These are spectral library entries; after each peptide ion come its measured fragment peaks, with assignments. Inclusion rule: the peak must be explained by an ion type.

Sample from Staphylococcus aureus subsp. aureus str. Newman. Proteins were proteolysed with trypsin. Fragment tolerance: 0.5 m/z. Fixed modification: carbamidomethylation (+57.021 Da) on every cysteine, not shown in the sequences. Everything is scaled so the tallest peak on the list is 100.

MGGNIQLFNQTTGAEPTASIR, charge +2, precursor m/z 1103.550
m/z 644.5: 100.0 (y6)
m/z 696.5: 5.9 (b7-H2O)
m/z 697.5: 8.6 (b7-NH3)
m/z 773.6: 60.0 (y7)
m/z 827.6: 5.9 (y8-NH3)
m/z 844.7: 38.6 (y8)
m/z 861.5: 11.1 (b8)
m/z 901.6: 40.2 (y9)
m/z 958.7: 8.6 (b9-NH3)
m/z 1002.7: 65.1 (y10)
m/z 1085.7: 51.7 (b10-H2O)
m/z 1187.9: 10.4 (b11-NH3)
m/z 1214.8: 6.0 (y12-NH3)
m/z 1231.9: 31.4 (y12)
m/z 1305.9: 9.6 (b12)
m/z 1327.8: 14.6 (y13-H2O)
m/z 1345.9: 78.8 (y13)
m/z 1476.0: 11.3 (y14-NH3)
m/z 1493.0: 60.2 (y14)
m/z 1544.9: 7.5 (b15-H2O)
m/z 1546.0: 25.8 (b15-NH3)
m/z 1562.9: 34.4 (b15)
m/z 1606.0: 34.7 (y15)
m/z 1734.2: 18.2 (y16)
m/z 1832.0: 7.3 (b18)
How sure: 0.99

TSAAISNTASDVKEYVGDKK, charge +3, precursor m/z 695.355
m/z 242.1: 4.5 (b3-H2O)
m/z 331.1: 3.8 (b4)
m/z 533.5: 2.1 (y9++)
m/z 585.4: 5.6 (y16+++)
m/z 632.8: 15.1 (y18+++)
m/z 720.6: 3.2 (y13++)
m/z 777.6: 10.3 (y14++)
m/z 811.9: 4.3 (y15-H2O++)
m/z 821.1: 100.0 (y15++)
m/z 877.7: 63.3 (y16++)
m/z 904.4: 4.2 (b10)
m/z 913.2: 52.9 (y17++)
m/z 948.7: 63.7 (y18++)
m/z 992.3: 4.7 (y19++)
m/z 1019.5: 1.4 (b11)
How sure: 0.99

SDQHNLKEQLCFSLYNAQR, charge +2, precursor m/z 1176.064
m/z 582.3: 6.5 (b5)
m/z 651.4: 12.3 (y5)
m/z 677.4: 6.2 (b6-H2O)
m/z 695.5: 22.6 (b6)
m/z 764.6: 7.2 (y6)
m/z 851.5: 18.1 (y7)
m/z 852.6: 6.2 (y7 M+1)
m/z 934.6: 24.2 (b8-H2O)
m/z 942.8: 11.4 (y15++)
m/z 998.6: 12.0 (y8)
m/z 1011.3: 18.9 (y16++)
m/z 1066.4: 100.0 (y17-H2O++)
m/z 1075.5: 54.1 (y17++)
m/z 1080.6: 9.7 (b9)
m/z 1158.7: 65.9 (y9)
m/z 1159.7: 19.4 (y9 M+1)
m/z 1193.7: 6.2 (b10)
m/z 1271.8: 28.7 (y10)
m/z 1353.8: 6.0 (b11)
m/z 1399.8: 36.0 (y11)
m/z 1400.8: 13.3 (y11 M+1)
m/z 1500.9: 6.4 (b12)
m/z 1511.8: 6.6 (y12-NH3)
m/z 1528.9: 44.8 (y12)
m/z 1529.9: 38.2 (y12 M+1)
m/z 1657.0: 22.4 (y13)
m/z 1658.0: 18.5 (y13 M+1)
m/z 1701.1: 7.0 (b14)
m/z 1770.2: 9.6 (y14)
m/z 1847.1: 7.2 (b15-NH3)
m/z 1884.2: 7.5 (y15)
m/z 1885.2: 8.7 (y15 M+1)
How sure: 0.99